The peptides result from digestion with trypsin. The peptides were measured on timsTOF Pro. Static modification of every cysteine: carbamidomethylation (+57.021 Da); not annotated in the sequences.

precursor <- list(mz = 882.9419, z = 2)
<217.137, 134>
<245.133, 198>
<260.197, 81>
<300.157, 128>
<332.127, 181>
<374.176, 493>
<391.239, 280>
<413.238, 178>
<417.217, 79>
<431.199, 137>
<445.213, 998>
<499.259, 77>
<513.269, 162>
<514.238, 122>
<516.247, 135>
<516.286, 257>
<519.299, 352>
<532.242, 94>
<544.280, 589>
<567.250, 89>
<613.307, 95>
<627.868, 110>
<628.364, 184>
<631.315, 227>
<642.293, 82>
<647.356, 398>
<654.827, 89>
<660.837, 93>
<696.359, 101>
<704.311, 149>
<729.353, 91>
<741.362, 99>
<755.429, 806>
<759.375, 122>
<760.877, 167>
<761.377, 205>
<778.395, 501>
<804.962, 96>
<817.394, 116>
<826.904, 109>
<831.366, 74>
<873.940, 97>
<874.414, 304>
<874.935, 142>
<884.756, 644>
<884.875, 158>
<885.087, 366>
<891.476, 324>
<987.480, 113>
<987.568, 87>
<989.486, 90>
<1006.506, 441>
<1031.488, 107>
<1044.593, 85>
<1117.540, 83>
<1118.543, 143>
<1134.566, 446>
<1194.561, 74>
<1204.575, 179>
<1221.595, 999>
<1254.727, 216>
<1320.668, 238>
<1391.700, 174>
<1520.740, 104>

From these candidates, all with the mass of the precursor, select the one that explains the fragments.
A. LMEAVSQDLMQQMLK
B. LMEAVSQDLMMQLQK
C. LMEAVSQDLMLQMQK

A, namely LMEAVSQDLMQQMLK. b and y ions with a match: 24 for A, 21 for B and 21 for C.

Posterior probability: 99%
Annotation: a(2) 217.137 | b(2) 245.133 | y(2) 260.197 | int EAV 300.157 | int MEA 332.127 | b(3) 374.176 | y(3) 391.239 | a(4) 417.217 | int MEAV 431.199 | b(4) 445.213 | a(5) 516.286 | y(4) 519.299 | b(5) 544.280 | b(6)-H2O 613.307 | b(6) 631.315 | y(5) 647.356 | y(11) 2+ 660.837 | y(12) 2+ 696.359 | b(7)-H2O 741.362 | b(7) 759.375 | y(13) 2+ 760.877 | y(6)-NH3 761.377 | y(6) 778.395 | y(14)-H2O 2+ 817.394 | precursor-H2O 2+ 873.940 | b(8) 874.414 | y(7) 891.476 | b(9) 987.480 | y(8)-NH3 989.486 | y(8) 1006.506 | y(9)-NH3 1117.540 | b(10) 1118.543 | y(9) 1134.566 | y(10)-NH3 1204.575 | y(10) 1221.595 | y(11) 1320.668 | y(12) 1391.700 | y(13) 1520.740